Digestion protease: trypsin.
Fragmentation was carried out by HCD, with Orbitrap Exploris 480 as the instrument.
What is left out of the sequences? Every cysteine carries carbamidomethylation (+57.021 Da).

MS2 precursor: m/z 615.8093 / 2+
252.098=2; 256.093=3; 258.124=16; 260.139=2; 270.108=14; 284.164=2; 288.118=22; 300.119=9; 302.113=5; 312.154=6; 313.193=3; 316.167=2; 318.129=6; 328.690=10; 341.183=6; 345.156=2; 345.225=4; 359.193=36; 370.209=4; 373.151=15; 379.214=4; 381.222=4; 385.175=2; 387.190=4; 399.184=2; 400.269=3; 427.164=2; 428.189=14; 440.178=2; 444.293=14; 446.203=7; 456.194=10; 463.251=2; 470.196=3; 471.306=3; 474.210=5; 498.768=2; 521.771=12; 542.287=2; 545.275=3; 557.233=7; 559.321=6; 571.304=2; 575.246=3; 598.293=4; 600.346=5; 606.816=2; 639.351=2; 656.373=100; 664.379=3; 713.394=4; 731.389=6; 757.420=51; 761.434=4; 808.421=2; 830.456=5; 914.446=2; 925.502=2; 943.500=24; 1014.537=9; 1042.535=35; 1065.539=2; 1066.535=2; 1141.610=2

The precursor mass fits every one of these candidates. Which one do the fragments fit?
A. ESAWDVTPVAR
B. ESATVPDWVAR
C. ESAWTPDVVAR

C
Matched b and y ions by option: 6 for A, 4 for B and 11 for C.

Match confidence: secure
Annotated peaks: internal AW (258.124), b3-H2O (270.108), b3 (288.118), internal PDV (312.154), y6++ (328.690), internal SAW (345.156), y3 (345.225), y7-H2O++ (370.209), y7++ (379.214), y4 (444.293), internal SAWT (446.203), y8-H2O++ (463.251), y9-H2O++ (498.768), b5-H2O (557.233), y5 (559.321), b5 (575.246), y6-NH3 (639.351), y6 (656.373), y7 (757.420), y8 (943.500), y9 (1014.537)